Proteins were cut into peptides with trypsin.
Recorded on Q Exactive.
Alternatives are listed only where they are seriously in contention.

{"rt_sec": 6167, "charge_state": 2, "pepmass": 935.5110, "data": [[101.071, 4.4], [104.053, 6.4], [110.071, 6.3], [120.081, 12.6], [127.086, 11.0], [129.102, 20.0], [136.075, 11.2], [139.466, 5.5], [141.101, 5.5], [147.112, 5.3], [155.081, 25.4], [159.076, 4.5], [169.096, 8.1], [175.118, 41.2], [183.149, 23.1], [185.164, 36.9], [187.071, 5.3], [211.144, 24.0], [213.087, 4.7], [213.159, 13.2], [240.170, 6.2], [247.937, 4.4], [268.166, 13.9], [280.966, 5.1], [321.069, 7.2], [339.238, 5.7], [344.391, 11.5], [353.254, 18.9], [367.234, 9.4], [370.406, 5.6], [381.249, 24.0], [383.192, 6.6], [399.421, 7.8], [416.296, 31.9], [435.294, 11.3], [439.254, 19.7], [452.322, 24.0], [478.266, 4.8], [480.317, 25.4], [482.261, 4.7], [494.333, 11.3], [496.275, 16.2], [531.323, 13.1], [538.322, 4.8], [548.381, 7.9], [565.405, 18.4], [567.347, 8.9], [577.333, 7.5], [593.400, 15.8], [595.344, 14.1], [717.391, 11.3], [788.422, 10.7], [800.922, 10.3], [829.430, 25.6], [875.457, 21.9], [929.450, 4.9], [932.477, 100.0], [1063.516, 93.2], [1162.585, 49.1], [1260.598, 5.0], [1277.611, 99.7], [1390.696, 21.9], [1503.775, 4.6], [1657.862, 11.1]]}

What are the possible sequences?
LVGPLIDVMGSAGEDLKR
How sure: secure, 99%

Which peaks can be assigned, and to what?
{"y9": 932.477, "y12": 1277.611, "y10": 1063.516, "y11": 1162.585, "y1": 175.118, "a2": 185.164, "y3": 416.296, "y16^2": 829.430, "int GP": 155.081, "b5": 480.317, "int PL": 211.144, "int GPLI": 381.249, "a5": 452.322, "int PL-CO": 183.149, "y13": 1390.696, "y8": 875.457, "int PLID": 439.254, "a6": 565.405, "b6": 593.400, "int GPL": 268.166, "b2": 213.159, "y4": 531.323, "y6": 717.391, "y16": 1657.862, "int GP-CO": 127.086, "y7": 788.422, "y15^2": 800.922, "b4": 367.234, "imm. M": 104.053, "a4": 339.238, "int GE": 187.071, "int PLIDV": 538.322, "y14": 1503.775, "int SA": 159.076}

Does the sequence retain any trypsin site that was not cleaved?
Missed cleavages: 1; C-terminal to K17.

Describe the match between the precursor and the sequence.
Using the theoretical m/z of 935.5088, one obtains an error of +2.4 ppm.